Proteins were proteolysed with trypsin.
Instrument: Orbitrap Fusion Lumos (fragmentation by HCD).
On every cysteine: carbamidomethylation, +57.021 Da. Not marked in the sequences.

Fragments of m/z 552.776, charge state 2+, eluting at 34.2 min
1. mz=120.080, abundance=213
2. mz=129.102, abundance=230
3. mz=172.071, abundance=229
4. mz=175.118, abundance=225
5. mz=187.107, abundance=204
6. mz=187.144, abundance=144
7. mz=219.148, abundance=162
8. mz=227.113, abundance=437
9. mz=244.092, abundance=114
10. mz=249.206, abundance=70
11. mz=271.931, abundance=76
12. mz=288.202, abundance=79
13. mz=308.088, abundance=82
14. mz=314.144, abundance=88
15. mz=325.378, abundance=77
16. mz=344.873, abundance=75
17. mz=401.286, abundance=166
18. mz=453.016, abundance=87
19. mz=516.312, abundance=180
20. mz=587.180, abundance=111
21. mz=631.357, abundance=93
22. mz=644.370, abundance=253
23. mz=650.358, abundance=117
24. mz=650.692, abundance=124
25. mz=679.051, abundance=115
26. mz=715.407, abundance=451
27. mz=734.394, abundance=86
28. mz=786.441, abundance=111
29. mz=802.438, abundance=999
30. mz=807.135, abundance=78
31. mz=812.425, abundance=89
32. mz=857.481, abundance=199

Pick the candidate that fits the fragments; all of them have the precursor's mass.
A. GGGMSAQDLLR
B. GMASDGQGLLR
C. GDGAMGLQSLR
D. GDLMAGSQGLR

A, that is, GGGMSAQDLLR. Matched b and y fragment ions: 8 for A, 3 for B, 2 for C and 2 for D.

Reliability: 99%
Assigned peaks: 172.071 [b3] | 175.118 [y1] | 244.092 [int. QD] | 288.202 [y2] | 401.286 [y3] | 516.312 [y4] | 644.370 [y5] | 715.407 [y6] | 802.438 [y7]